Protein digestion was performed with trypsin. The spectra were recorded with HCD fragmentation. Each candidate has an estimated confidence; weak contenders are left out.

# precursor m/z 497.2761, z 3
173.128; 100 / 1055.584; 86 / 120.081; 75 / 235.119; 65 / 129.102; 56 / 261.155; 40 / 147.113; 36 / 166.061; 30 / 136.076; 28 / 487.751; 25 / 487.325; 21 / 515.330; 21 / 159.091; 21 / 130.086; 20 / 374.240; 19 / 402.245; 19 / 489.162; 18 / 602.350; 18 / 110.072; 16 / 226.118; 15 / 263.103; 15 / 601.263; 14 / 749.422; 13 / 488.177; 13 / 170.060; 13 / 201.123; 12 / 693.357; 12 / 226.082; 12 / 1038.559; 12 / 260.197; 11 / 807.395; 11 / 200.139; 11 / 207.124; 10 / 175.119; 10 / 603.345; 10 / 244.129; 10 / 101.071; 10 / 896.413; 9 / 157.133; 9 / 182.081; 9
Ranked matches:
1. SIPHPSENLLNIR (confidence 80%)
Neutral mass: 1488.806 Da
Annotated peaks: 173.13 -> a2 | 1055.58 -> y9 | 515.33 -> y4 | 402.25 -> y3 | 110.07 -> H immonium | 201.12 -> b2 | 1038.56 -> y9-17 | 175.12 -> y1